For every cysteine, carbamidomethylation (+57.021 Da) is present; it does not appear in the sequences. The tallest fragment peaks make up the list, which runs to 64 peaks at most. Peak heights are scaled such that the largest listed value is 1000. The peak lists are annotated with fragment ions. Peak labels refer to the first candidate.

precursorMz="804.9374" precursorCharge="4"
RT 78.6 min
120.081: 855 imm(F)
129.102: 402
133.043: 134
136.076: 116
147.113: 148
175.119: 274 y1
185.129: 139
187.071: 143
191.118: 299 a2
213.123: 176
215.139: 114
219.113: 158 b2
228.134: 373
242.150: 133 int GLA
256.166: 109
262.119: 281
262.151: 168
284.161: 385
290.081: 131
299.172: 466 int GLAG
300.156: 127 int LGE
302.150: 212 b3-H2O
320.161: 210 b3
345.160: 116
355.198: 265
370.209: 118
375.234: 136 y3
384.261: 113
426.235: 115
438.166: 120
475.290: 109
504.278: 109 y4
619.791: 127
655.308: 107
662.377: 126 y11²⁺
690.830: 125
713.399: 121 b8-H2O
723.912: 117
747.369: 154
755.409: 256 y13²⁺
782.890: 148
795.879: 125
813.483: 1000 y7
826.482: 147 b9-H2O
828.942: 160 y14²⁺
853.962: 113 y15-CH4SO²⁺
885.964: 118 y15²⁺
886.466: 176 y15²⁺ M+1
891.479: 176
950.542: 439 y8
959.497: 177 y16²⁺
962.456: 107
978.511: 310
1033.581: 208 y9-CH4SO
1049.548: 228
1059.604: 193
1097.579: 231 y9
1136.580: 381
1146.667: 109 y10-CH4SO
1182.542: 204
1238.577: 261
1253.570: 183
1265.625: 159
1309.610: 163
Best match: AFTLGLAGLLGEGVFNFGELLM(+15.99)HPVLESLR, probability 0.90
Modified residues: oxidation on M22
Monoisotopic mass: 3215.7053 Da
Precursor mass error: +4.7 ppm
Matched intensity: 47%
Bond coverage: 13 of 29
Source protein: 26S proteasome non-ATPase regulatory subunit 13 (PSMD13, Q9UNM6)
Residues: 197-226
Neutral mass: 3215.720 Da
Residues the ladder does not order: A1-F2, L4-V14, G18-E19, P24-L26, S28-L29

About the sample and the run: The sample derives from Homo sapiens. Experimental condition: clinical group: histologically normal; time: adult; material: natural killer cells; extract: basic reversed-phase peptide fractionation; method: basic reversed-phase fractionation, LTQ Orbitrap Elite; fraction: 19. Protease used: trypsin. Fragmentation: HCD.